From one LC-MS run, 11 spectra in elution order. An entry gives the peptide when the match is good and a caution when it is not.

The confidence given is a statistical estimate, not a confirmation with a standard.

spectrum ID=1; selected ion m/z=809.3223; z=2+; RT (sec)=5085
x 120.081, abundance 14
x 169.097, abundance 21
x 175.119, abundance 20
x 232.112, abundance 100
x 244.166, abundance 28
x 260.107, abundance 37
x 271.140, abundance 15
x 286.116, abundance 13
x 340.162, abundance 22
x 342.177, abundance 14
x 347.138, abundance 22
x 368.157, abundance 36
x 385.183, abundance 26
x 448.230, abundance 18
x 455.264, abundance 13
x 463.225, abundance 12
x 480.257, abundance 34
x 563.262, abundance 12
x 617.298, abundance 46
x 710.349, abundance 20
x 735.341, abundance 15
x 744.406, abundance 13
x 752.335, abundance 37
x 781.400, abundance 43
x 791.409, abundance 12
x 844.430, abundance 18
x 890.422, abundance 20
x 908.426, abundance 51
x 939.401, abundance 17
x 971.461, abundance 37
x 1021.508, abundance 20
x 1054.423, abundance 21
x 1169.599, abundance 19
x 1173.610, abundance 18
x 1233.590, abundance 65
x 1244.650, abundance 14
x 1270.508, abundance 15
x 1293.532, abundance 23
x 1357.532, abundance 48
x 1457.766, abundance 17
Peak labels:
175.119: y1
232.112: a2
260.107: b2
347.138: b3
448.230: y3
563.262: y4
735.341: y6
939.401: y8
1054.423: y9
1270.508: y11
1293.532: y12-CH4SO
1357.532: y12
First choice: C[+57.0215]VSSEDGM[+15.9949]TADWSR with an M+1 precursor [high, 99%]
Chemical formula: C63H97N19O27S2 | Calculated monoisotopic mass: 1615.6243 Da

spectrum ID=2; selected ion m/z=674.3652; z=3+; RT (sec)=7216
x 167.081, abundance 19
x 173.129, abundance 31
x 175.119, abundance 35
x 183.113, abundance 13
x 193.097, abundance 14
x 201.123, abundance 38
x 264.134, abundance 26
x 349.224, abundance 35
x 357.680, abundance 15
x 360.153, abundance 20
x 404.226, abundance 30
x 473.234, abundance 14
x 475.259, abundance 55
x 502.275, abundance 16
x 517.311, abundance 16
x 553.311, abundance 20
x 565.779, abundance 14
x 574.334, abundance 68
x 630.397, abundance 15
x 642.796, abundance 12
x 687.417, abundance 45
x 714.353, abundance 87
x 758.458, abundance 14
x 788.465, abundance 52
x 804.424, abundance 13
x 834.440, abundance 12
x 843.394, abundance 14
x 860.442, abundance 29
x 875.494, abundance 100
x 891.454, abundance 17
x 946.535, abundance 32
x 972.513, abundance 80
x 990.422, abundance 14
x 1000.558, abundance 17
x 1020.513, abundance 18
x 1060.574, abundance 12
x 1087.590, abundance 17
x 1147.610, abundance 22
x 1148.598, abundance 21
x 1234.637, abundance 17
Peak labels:
175.119: y1
404.226: y3
517.311: y4
553.311: b5
630.397: y5
758.458: y6
834.440: b8
1000.558: y9
1087.590: y10
First choice: LRPGEPPSVSGGQQLLQTR with an M+1 precursor [medium, 75%]; alternatively anything else [very low, 25%]

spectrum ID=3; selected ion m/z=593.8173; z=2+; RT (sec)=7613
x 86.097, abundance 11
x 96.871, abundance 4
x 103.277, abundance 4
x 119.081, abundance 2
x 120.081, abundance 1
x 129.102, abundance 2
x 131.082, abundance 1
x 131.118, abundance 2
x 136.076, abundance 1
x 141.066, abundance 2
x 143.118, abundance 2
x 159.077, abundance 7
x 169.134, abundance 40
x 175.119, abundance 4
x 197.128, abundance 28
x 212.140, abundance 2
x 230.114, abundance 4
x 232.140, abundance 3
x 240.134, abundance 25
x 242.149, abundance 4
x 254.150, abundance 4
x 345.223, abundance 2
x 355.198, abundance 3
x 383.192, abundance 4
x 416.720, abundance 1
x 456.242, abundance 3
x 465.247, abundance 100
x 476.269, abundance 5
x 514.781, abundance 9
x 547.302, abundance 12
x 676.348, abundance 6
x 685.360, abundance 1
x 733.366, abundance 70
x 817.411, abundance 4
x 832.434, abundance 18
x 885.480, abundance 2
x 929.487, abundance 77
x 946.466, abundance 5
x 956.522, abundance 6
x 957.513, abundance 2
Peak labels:
86.097: L/I immonium
131.082: a2
141.066: b2-H2O
159.077: b2
169.134: int VP-CO
175.119: y1
197.128: int VP
232.140: y2
240.134: b3-H2O
254.150: int PVG
345.223: y3
355.198: b4
383.192: int PVGE
416.720: y8^2
456.242: y9-H2O^2
465.247: y9^2
476.269: y4
514.781: y10^2
547.302: y5
676.348: y6
733.366: y7
832.434: y8
929.487: y9
First choice: ASVPVGEAMLGR [high, 99%]
Chemical formula: C50H87N15O16S | Calculated monoisotopic mass: 1185.6176 Da | Error: +2.1 ppm | Cleavage: one end was not made by the enzyme

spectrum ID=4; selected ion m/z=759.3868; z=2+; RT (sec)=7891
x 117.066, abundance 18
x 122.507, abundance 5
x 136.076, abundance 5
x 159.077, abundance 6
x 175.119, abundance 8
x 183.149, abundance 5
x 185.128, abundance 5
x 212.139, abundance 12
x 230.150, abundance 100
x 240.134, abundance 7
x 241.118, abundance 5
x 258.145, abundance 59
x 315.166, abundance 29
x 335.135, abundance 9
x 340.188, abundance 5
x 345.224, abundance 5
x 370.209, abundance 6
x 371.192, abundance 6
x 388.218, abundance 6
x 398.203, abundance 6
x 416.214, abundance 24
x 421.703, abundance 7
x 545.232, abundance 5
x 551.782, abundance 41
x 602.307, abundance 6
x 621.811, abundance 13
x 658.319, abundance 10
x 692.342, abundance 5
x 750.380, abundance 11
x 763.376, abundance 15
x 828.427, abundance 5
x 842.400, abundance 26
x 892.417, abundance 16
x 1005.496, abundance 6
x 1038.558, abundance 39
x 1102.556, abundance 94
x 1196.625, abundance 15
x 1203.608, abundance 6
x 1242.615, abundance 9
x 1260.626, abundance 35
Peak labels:
117.066: a1
159.077: int GT
175.119: y1
230.150: a2
240.134: b2-H2O
258.145: b2
315.166: b3
340.188: int PLE
345.224: y3
371.192: int AEAV
388.218: a4
398.203: b4-H2O
416.214: b4
551.782: y10^2
602.307: y11^2
621.811: y12-H2O^2
692.342: y6
750.380: precursor-H2O^2
763.376: y7
892.417: y8
1005.496: y9
1038.558: y10-CH4SO
1102.556: y10
1196.625: y12-CH4SO
1203.608: y11
1242.615: y12-H2O
1260.626: y12
First choice: [+57.0215]-SLGTPLEAM[+15.9949]AEAVR [low, 50%]; alternatively anything else [low, 50%]

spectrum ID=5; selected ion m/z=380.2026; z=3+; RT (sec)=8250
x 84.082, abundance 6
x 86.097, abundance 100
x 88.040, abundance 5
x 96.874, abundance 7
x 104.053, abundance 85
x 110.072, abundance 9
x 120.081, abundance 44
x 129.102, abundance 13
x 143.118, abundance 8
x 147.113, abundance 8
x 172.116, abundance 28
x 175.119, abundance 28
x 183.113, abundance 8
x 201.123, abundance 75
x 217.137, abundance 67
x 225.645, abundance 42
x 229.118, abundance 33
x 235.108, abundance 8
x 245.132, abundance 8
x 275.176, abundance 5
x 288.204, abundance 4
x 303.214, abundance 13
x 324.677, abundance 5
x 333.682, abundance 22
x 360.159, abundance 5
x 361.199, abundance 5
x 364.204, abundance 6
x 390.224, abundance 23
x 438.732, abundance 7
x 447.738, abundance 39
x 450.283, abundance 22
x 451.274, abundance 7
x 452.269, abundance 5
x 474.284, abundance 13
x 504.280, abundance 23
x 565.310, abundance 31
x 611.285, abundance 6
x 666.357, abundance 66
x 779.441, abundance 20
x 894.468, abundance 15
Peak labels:
84.082: K-NH3 immonium
86.097: L/I immonium
88.040: D immonium
104.053: M immonium
129.102: y1-H2O
147.113: y1
201.123: int DI-CO
229.118: int DI
324.677: y6-H2O^2
333.682: y6^2
390.224: y7^2
438.732: y8-H2O^2
447.738: y8^2
565.310: y5
666.357: y6
779.441: y7
894.468: y8
First choice: VSGDITIM[+15.9949]GTK with an M+1 precursor [fairly high, 90%]
Chemical formula: C47H84N12O18S | Calculated monoisotopic mass: 1136.5747 Da

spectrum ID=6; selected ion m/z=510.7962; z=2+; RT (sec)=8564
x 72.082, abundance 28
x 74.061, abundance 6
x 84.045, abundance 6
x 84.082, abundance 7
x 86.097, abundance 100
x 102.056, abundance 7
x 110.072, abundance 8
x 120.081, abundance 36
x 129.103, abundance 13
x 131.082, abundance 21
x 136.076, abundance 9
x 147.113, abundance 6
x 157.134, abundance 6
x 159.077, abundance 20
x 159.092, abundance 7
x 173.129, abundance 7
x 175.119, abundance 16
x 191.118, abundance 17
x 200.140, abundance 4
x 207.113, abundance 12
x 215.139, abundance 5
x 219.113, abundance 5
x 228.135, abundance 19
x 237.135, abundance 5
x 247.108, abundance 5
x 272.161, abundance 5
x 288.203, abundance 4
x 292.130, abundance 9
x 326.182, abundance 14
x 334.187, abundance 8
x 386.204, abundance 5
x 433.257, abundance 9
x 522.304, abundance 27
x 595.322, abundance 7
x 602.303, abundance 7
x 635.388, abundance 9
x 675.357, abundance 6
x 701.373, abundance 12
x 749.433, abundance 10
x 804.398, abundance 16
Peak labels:
72.082: V immonium
86.097: L/I immonium
110.072: H immonium
131.082: a2
159.077: b2
200.140: int LN-CO
228.135: int LN
237.135: int VH
272.161: b3
326.182: y3
334.187: int PVH
386.204: b4
433.257: int PVHV
522.304: y5
635.388: y6
749.433: y7
First choice: SALNLPVHVA [high, 99%]
Chemical formula: C46H77N13O13 | Calculated monoisotopic mass: 1019.5764 Da | Error: +1.4 ppm | Cleavage: one end was not made by the enzyme

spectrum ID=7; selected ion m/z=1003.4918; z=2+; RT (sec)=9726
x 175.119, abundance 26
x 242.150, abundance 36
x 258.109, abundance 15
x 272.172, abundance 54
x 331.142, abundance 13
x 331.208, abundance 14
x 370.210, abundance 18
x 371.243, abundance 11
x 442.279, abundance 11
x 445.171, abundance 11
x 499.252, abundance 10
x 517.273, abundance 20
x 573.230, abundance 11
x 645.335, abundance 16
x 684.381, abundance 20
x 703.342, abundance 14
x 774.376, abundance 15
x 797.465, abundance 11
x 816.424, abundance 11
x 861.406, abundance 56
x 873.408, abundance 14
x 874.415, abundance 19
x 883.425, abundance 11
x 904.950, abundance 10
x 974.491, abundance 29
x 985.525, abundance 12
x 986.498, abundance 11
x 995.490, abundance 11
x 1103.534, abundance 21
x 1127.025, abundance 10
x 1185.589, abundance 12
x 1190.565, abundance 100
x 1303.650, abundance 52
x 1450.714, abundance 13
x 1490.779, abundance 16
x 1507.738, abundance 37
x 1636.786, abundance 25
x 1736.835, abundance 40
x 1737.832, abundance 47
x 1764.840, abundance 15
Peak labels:
175.119: y1
242.150: b2
258.109: int QE
331.208: y3
370.210: b3
499.252: b4
517.273: y5
645.335: y6
703.342: b6
774.376: y7
816.424: b7
861.406: y8
874.415: y16-NH3^2
974.491: y9
1103.534: y10
1190.565: y11
1303.650: y12
1450.714: y13
1507.738: y14
1636.786: y15
1764.840: y16
First choice: LQQEGFISEISEQGEGVR [high, 99%]
Chemical formula: C85H136N24O32 | Calculated monoisotopic mass: 2004.9752 Da | Error: -3.1 ppm | Cleavage: one end was not made by the enzyme

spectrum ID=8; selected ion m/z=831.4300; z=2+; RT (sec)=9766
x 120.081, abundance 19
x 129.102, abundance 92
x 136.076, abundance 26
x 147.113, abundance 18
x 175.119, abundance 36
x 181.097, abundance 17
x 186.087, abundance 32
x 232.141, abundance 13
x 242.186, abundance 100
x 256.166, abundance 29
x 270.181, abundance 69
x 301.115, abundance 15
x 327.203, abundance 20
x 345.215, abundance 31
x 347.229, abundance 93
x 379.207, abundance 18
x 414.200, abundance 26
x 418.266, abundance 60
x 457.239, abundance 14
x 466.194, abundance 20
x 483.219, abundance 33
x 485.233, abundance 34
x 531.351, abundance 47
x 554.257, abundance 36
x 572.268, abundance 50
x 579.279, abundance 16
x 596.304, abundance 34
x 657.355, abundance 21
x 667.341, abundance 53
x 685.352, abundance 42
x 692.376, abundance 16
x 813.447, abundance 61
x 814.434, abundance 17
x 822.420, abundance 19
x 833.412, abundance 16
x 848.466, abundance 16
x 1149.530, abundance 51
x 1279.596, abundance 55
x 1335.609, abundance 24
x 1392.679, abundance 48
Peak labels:
120.081: F immonium
129.102: a1
175.119: y1
242.186: a2
270.181: b2
457.239: y4-NH3
692.376: y6
822.420: precursor-H2O^2
848.466: y8
1279.596: y12
1392.679: y13
First choice: [+57.0215]-VLISNDDGVFAEGIR [low, 40%]; alternatively anything else [low, 60%]

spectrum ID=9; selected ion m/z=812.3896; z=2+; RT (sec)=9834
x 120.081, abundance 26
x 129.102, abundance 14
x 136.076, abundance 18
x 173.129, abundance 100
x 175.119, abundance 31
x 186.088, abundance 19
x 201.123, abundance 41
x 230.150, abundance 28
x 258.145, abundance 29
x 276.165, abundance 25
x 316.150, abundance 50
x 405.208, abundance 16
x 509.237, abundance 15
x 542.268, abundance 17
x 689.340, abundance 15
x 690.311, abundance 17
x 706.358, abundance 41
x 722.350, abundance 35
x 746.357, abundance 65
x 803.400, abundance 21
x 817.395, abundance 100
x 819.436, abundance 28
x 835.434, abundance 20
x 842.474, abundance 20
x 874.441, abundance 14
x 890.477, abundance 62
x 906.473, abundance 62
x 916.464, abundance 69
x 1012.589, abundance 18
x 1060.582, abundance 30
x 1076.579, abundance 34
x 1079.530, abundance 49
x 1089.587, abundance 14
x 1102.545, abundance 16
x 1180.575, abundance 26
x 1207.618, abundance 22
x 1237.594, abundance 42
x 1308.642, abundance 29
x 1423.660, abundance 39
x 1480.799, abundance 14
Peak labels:
175.119: y1
276.165: y2
405.208: y3
689.340: y6-NH3
706.358: y6
819.436: y7
890.477: y8
1060.582: y10
1207.618: y11
First choice: AN[+0.9840]ETM[+15.9949]GIALGMIETR [medium, 75%]; alternatively AN[+0.9840]ETMGIALGM[+15.9949]IETR [very low, 15%]
Positional isomers that this scan does not fully resolve.

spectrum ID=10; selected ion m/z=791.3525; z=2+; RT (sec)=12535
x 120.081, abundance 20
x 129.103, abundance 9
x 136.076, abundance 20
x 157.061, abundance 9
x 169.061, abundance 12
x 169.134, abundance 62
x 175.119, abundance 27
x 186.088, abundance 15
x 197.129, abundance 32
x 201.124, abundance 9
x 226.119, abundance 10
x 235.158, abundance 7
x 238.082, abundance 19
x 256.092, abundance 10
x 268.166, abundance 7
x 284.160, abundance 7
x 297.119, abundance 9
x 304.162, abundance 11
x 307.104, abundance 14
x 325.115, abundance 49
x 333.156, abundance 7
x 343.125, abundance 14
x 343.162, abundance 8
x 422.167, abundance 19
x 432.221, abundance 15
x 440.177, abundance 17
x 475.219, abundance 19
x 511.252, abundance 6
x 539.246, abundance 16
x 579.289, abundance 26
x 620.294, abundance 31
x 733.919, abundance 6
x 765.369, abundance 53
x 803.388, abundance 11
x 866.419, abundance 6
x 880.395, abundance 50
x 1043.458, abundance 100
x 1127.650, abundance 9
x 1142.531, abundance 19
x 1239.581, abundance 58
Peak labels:
120.081: F immonium
136.076: Y immonium
169.061: b2
169.134: int PV-CO
175.119: y1
197.129: int PV
238.082: b3-H2O
256.092: b3
284.160: int SPV
304.162: y2
325.115: b4-H2O
343.125: b4
422.167: b5-H2O
432.221: y3
440.177: b5
475.219: int PVYD
511.252: a6
539.246: b6
579.289: y4
620.294: y9^2
765.369: y5
880.395: y6
1043.458: y7
1142.531: y8
1239.581: y9
First choice: AN[-17.0265]SSPVYDWFQER [low, 60%]; alternatively anything else [low, 40%]

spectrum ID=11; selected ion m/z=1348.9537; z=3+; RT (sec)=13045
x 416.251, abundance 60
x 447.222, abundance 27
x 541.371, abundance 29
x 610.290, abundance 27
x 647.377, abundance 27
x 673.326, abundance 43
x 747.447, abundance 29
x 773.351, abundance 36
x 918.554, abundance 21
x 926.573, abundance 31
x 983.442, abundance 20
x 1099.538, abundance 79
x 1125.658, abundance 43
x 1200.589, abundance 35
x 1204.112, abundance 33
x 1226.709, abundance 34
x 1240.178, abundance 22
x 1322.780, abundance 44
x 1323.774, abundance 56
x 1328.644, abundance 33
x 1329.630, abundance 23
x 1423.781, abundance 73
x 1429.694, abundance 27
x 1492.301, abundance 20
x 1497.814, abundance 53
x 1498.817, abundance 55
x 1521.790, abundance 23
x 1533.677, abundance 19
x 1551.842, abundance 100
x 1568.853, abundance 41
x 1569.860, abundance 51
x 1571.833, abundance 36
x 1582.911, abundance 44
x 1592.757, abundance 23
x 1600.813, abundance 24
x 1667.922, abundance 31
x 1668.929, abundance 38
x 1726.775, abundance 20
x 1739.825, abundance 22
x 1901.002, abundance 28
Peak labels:
416.251: y4
447.222: b4
610.290: b5
773.351: b6
1099.538: y10
1200.589: y11
1328.644: y13
1429.694: y14
1592.757: y15
1739.825: y16
First choice: N[+0.9840]AFLYYPIQYEGQEC[+57.0215]SNNIFYTGATPNQQSEPATK [medium, 80%]; alternatively anything else [very low, 20%]

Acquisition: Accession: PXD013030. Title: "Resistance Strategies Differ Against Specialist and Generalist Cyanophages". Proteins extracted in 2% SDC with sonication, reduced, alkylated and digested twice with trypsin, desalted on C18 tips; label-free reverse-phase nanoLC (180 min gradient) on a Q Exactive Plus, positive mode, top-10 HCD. Conditions of this sample: organism: Synechococcus; treatment: cyanophage infection. Digestion of the proteins employed trypsin. The method of fragmentation was HCD.